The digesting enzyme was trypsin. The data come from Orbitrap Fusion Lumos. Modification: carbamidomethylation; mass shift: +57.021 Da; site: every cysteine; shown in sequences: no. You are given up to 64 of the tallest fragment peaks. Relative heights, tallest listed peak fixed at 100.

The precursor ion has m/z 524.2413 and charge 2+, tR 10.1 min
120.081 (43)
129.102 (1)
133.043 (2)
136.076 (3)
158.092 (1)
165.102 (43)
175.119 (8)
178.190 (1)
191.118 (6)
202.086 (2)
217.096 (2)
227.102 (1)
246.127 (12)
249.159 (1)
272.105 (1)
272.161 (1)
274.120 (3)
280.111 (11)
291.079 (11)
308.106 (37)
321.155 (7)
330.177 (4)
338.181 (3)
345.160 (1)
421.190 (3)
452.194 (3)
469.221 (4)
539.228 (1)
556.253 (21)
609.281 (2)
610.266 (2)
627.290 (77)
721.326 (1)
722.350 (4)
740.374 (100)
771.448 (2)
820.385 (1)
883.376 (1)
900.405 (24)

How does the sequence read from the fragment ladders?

Converting the precursor at m/z 524.2413 (2+) to neutral mass gives 1046.468 Da.

y ions in order from the C-terminus, measured from water plus a proton (19.018):
y1 175.119: +156.101 = R
y2 338.181: +163.062 = Y
y3 469.221: +131.040 = M
y4 556.253: +87.032 = S
y5 627.290: +71.037 = A
y6 740.374: +113.084 = L/I
y7 900.405: +160.031 = C(+57.02)
The whole peptide (MH+) lies 147.07 above the last y ion, matching F

Series: b; read from: N-terminus; start: a proton (1.007):
b2 308.106: +307.099 = a gap that could be C(+57.02) + F
b3 421.190: +113.084 = L/I

The matching peptide is FCIASMYR; 1046.468 Da is its calculated mass. The steps do not tell L from I, so the letters chosen there are not shown by the ladders.

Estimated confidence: confident, 99%
Peak annotations:
120.081,imm. F
133.043,imm. C(cam)
136.076,imm. Y
158.092,y1-NH3
175.119,y1
246.127,int CI-CO
272.161,int IAS
274.120,int CI
280.111,a2
308.106,b2
321.155,y2-NH3
338.181,y2
345.160,int CIA
421.190,b3
452.194,y3-NH3
469.221,y3
539.228,y4-NH3
556.253,y4
609.281,y5-H2O
610.266,y5-NH3
627.290,y5
740.374,y6
883.376,y7-NH3
900.405,y7